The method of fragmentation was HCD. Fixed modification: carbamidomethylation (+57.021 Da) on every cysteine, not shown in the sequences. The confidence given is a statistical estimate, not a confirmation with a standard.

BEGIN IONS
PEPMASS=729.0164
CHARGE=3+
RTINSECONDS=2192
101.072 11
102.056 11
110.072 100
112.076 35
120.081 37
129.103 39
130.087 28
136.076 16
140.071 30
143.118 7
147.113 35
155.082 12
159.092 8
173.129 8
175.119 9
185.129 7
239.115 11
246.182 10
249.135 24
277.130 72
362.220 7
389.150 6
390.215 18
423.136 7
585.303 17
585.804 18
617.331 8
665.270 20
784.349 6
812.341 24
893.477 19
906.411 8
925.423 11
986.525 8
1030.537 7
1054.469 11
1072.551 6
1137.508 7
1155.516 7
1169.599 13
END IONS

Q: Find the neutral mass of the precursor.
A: 2184.027 Da, from (m/z − 1.00728) × 3.

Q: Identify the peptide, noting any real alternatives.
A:
#1 (ac)-PHLCDFIETHYLNEQVK | 0.99

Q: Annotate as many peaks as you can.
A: {"101.072": "imm(Q)", "102.056": "imm(E)", "110.072": "imm(H)", "112.076": "a1", "120.081": "imm(F)", "129.103": "y1-H2O", "130.087": "y1-NH3", "136.076": "imm(Y)", "140.071": "b1", "147.113": "y1", "239.115": "internal TH", "246.182": "y2", "249.135": "a2", "277.130": "b2", "362.220": "a3", "389.150": "internal LCD", "390.215": "b3", "423.136": "internal CDF", "617.331": "y5", "665.270": "b5", "784.349": "a6", "812.341": "b6", "893.477": "y7", "906.411": "b14++", "925.423": "b7", "1030.537": "y8", "1054.469": "b8", "1137.508": "b9-H2O", "1155.516": "b9"}

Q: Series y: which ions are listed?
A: y1, y2, y5, y7 and y8.